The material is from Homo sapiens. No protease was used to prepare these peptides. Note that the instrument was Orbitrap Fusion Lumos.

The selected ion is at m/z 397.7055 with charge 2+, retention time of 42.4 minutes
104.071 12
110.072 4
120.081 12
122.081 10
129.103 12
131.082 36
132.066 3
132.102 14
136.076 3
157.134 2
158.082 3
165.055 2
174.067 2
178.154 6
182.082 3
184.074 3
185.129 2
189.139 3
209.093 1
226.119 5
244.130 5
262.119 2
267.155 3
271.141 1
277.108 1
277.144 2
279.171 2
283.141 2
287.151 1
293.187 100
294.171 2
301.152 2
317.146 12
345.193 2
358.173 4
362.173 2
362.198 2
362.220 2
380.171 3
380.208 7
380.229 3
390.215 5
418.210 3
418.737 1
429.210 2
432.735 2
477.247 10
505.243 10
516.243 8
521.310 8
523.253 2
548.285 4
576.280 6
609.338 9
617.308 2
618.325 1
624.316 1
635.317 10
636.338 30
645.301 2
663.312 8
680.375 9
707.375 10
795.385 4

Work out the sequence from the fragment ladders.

Given a precursor m/z of 397.7055 and a charge of 2+, the neutral mass equals 793.396 Da.

Reading the y ions from the C-terminus, with water plus a proton (19.018) as the start:
y1 132.102: +113.084 = L/I
y2 279.171: +147.069 = F
y? 521.310: +242.139 = possibly E + L/I, or K + N
y? 636.338: +115.028 = D
y? 707.375: +71.037 = A
The last y ion falls 87.03 short of MH+, which corresponds to S

The b series is read from the N-terminus and starts from a proton (1.007):
b? 516.243: +515.236 = a gap (residues unknown)
b? 663.312: +147.069 = F
From the last b ion up to MH+ less water: 113.08 = L/I

Result: SAD{242.139}FL, incomplete where a mass is shown. Any L could be I.

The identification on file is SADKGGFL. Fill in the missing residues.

Gap 242.139 -> KGG (242.138)
Peptide mass: 793.397 Da (calculated).

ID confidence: almost certain
Identified fragments: 120.081: imm. F, 131.082: a2, 132.102: y1, 262.119: GGF internal, 279.171: y2, 301.152: DKG internal, 358.173: DKGG internal, 390.215: KGGF internal, 516.243: b6, 521.310: y5, 618.325: y6-18, 635.317: a7, 636.338: y6, 645.301: b7-18, 663.312: b7, 707.375: y7